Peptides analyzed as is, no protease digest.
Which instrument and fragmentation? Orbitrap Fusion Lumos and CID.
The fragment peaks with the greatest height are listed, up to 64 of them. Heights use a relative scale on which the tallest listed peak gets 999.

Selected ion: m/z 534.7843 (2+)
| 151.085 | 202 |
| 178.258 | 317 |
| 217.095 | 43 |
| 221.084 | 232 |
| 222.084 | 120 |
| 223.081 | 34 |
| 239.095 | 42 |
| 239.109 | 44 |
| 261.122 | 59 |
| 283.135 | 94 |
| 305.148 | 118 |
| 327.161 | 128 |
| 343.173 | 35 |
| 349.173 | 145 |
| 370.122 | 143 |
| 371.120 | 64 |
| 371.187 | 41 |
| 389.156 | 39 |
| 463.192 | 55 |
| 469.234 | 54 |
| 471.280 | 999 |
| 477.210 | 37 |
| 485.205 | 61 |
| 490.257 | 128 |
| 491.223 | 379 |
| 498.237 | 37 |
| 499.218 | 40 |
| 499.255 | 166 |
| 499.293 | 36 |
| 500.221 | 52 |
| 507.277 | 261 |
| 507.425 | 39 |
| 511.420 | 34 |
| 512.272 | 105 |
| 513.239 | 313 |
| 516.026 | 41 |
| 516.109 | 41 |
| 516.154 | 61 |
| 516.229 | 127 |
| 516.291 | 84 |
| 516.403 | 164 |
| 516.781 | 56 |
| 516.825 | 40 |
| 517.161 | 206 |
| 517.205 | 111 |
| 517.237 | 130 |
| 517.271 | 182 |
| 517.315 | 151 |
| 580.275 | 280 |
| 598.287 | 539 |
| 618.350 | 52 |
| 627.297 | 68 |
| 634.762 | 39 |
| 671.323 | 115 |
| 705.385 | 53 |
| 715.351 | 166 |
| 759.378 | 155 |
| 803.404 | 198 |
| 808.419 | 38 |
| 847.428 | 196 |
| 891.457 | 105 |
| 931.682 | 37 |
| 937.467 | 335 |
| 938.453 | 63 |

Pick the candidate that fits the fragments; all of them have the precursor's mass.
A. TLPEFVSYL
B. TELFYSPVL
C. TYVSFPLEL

(C)
Matched b and y ions by option: 1 for A, 1 for B and 6 for C.

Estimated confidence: 99%
Ions assigned: y4 471.280 | y5 618.350 | y6 705.385 | b5 598.287 | b7 808.419 | b8 937.467 | b5-H2O 580.275